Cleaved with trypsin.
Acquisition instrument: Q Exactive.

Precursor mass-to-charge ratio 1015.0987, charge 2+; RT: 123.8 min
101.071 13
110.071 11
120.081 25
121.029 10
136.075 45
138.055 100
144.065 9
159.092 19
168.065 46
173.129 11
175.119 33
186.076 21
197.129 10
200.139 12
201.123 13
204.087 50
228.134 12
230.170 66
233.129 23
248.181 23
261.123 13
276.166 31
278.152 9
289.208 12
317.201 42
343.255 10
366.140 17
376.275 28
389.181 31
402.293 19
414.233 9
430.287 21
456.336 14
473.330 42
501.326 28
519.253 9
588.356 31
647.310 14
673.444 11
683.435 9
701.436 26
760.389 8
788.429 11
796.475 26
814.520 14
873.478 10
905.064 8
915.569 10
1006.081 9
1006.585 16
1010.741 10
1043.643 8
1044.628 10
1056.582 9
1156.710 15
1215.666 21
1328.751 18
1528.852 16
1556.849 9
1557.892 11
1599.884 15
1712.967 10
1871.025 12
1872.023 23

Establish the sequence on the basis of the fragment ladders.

A precursor at m/z 1015.0987 with charge 2+ means a neutral mass of 2028.183 Da.

y-ion ladder, read starting at the C-terminus, from H2O plus a proton (19.018):
y1 175.119: +156.101 = R
y2 276.166: +101.047 = T
y ion 519.253: +243.087 = a mass that would fit D + Q, or E + N, or G + W
y ion 647.310: +128.057 = a mass that would fit Q, or A + G
y ion 760.389: +113.079 = L/I
y ion 873.478: +113.089 = L/I
y ion 1215.666: +342.188 = a mass that would fit R + W
y ion 1328.751: +113.085 = L/I
y ion 1528.852: +200.101 = a mass that would fit L/I + S, or T + V
y ion 1599.884: +71.032 = A
y ion 1712.967: +113.083 = L/I
Between the last y ion and the whole peptide (MH+): 316.22 = S with the terminal +229.16

b series from the N-terminal end, starting value H+ (1.007):
b1 317.201: +316.194 = S with the terminal +229.16
b2 430.287: +113.086 = L/I
b3 501.326: +71.039 = A
b4 588.356: +87.030 = S
b5 701.436: +113.080 = L/I
b6 814.520: +113.084 = L/I
b7 915.569: +101.049 = T
b8 1043.643: +128.074 = Q
b9 1156.710: +113.067 = L/I

Putting the steps together: (+229.16)-SLASLLTQLLL[gap 128.057][gap 243.087]TR. This is not a full sequence. Leu and Ile weigh the same, so both are written L.

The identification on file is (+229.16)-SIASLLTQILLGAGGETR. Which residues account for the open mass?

GA weighs 128.059, for the gap of 128.057.
GGE weighs 243.086, for the gap of 243.087.
The whole peptide comes to 2028.178 Da, against 2028.183 measured.

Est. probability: 99%
Fragment assignments:
- immonium Q, 101.071
- y(1), 175.119
- tag ion, 230.170
- y(2), 276.166
- a(1), 289.208
- b(1), 317.201
- a(2), 402.293
- b(2), 430.287
- a(3), 473.330
- b(3), 501.326
- y(5), 519.253
- b(4), 588.356
- y(7), 647.310
- a(5), 673.444
- b(5)-H2O, 683.435
- b(5), 701.436
- y(8), 760.389
- b(6), 814.520
- y(9), 873.478
- b(7), 915.569
- precursor-H2O²⁺, 1006.081
- precursor-NH3²⁺, 1006.585
- b(8), 1043.643
- b(9), 1156.710
- y(12), 1215.666
- y(13), 1328.751
- y(15), 1528.852
- y(16), 1599.884
- y(17), 1712.967